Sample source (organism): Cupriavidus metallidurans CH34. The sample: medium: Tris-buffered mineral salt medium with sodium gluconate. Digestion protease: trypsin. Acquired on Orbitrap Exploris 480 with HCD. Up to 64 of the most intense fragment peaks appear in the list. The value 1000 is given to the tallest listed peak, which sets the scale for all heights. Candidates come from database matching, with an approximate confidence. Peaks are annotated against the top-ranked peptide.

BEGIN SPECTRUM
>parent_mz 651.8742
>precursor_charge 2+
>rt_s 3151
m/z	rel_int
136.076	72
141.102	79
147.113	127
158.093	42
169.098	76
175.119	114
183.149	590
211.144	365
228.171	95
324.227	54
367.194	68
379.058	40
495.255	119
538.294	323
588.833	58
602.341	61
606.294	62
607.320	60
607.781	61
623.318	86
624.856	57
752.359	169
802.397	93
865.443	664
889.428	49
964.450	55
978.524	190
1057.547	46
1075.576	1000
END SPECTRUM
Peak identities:
147.113: y1
367.194: y3
495.255: y4
623.318: y5
752.359: y6
865.443: y7
978.524: y8
1075.576: y9
538.294: y9 2+
602.341: y10 2+
228.171: b2
606.294: y5-NH3
211.144: b2-NH3
324.227: internal PIL
136.076: Y immonium
Ranking:
1. VKPILEQQGYK, 0.99
Modified residues: none; Calculated monoisotopic mass: 1301.7343 Da; Precursor mass error: -0.4 ppm; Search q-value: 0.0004; Organism: Cupriavidus metallidurans; Stretches of unproven order: G9-Y10